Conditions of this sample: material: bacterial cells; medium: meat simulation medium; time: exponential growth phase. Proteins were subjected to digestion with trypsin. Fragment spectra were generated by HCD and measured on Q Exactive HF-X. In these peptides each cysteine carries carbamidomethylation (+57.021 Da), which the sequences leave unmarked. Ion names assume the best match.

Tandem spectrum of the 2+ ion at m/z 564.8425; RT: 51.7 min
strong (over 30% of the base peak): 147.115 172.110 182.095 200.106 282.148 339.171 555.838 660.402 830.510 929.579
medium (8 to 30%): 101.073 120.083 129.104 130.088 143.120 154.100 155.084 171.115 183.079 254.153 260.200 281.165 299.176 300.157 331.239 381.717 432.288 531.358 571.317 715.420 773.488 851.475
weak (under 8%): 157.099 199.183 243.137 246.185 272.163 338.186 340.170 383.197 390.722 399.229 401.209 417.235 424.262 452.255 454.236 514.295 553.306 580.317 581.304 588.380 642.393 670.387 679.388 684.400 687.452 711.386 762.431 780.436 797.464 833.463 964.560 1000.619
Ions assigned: a1 (101.073), y1-H2O (129.104), y1-NH3 (130.088), internal AV-CO (143.120), y1 (147.115), internal VG (157.099), internal AV (171.115), a2 (172.110), b2-H2O (182.095), b2-NH3 (183.079), b2 (200.106), internal LE (243.137), internal VTA-H2O (254.153), y2 (260.200), internal VTA (272.163), b3-H2O (281.165), b3-NH3 (282.148), b3 (299.176), internal GLE (300.157), y3 (331.239), b4-H2O (338.186), b4-NH3 (339.171), internal VGLE (399.229), internal EVTA (401.209), y4 (432.288), b5-NH3 (452.255), y5 (531.358), precursor-H2O++ (555.838), b6-H2O (580.317), b6-NH3 (581.304), y6-H2O (642.393), y6 (660.402), b7-H2O (679.388), y7 (773.488), b8-H2O (780.436), y8 (830.510), b9-H2O (851.475), y9 (929.579), b10-H2O (964.560), y10 (1000.619)
First choice: QAVGLEVTAIK (0.99)
Mods: none
Share of listed intensity explained: 83%
Bond coverage: 10 of 10
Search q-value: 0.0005
Protein match: Small ribosomal subunit protein uS11 (rpsK, A0A1D2KGU2)
Residues: 101-111
Organism: Brochothrix thermosphacta
Observed mass: 1127.670 Da
Specificity: one end was not made by the enzyme
Order not shown by the fragments: none